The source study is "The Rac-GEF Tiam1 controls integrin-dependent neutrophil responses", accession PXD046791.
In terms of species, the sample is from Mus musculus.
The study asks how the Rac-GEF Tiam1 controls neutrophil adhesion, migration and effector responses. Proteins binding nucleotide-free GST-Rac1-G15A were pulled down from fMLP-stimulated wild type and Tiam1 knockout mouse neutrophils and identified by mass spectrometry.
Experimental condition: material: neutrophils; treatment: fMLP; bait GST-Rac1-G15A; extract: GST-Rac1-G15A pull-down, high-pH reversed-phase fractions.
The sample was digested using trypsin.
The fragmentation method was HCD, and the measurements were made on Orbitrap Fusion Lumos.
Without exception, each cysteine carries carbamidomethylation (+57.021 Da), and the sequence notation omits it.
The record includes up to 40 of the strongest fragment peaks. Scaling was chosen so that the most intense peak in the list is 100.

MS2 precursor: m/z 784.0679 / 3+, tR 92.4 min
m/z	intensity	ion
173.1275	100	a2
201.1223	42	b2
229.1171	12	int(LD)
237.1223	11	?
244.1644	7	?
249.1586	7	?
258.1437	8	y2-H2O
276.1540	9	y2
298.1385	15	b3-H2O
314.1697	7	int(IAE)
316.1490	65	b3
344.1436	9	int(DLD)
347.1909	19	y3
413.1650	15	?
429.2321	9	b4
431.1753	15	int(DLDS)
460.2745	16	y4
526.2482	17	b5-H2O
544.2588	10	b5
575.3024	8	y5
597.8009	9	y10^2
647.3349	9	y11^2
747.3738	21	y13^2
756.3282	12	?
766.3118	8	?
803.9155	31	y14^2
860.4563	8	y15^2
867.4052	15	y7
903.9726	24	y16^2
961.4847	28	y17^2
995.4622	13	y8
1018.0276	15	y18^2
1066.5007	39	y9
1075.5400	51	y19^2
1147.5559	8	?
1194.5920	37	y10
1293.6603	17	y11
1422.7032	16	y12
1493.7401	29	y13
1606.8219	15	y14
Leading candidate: SLDLDSIIAEVKAQYEDIAQ(+0.98)K (confidence 99%)
Modified residues: deamidation on Q20
Molecular formula: C103H168N24O38
Mass error: -5.6 ppm
Bond coverage: 17 of 20
Species: Homo sapiens
Measured neutral mass: 2349.182 Da
Residues whose order the peaks leave open: S1-L2, Y15-E16, Q20-K21